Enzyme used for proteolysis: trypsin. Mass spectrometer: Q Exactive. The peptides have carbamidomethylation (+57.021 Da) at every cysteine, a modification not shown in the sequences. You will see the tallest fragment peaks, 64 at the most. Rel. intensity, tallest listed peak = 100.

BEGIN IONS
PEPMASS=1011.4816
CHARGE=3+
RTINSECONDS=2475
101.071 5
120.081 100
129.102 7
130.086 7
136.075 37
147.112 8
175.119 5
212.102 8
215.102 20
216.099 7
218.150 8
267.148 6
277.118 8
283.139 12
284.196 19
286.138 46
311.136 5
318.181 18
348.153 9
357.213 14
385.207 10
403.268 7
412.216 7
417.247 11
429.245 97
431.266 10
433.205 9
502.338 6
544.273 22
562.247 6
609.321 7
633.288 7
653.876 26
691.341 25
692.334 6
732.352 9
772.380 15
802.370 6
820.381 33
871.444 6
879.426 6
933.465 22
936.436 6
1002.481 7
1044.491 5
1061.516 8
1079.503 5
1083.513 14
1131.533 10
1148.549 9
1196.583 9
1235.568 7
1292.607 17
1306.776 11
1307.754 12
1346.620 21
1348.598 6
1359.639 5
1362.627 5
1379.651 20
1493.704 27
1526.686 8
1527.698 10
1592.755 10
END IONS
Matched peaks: 147.112 (y1 +K) | 218.150 (y2 +A) | 429.245 (y4 +PN) | 544.273 (y5 +D) | 691.341 (y6 +F) | 820.381 (y7 +E) | 933.465 (y8 +L) | 1061.516 (y9 +Q) | 1148.549 (y10 +S) | 1235.568 (y11 +S) | 1292.607 (y12 +G) | 1379.651 (y13 +S) | 1526.686 (y14 +F) | 215.102 (b2 +VD) | 286.138 (b3 +A) | 385.207 (b4 +V) | 732.352 (b7 +FEA) | 879.426 (b8 +F) | 936.436 (b9 +G) | 1083.513 (b10 +F) | 1196.583 (b11 +L) | 1359.639 (b12 +Y) | 129.102 (y1-H2O) | 130.086 (y1-NH3) | 412.216 (y4-NH3) | 802.370 (y7-H2O) | 1044.491 (y9-NH3) | 1131.533 (y10-NH3) | 1362.627 (y13-NH3) | 357.213 (a4) | 212.102 (PN internal) | 216.099 (SQ internal) | 277.118 (FE internal) | 283.139 (PNA internal) | 311.136 (YF internal) | 318.181 (AVF internal) | 348.153 (FEA internal) | 433.205 (DAVF internal) | 101.071 (Imm-Q) | 120.081 (Imm-F) | 136.075 (Imm-Y) | 1527.698 (y14 isotope)
What it could be:
  VDAVFEAFGFLYFFSGSSQLEFDPNAK	99%
Modified residues: none | Calculated mass: 3031.4280 Da | Error: -1.7 ppm | Intensity explained: 75% | Bonds covered: 22 of 26 | Precursor neutral mass: 3031.423 Da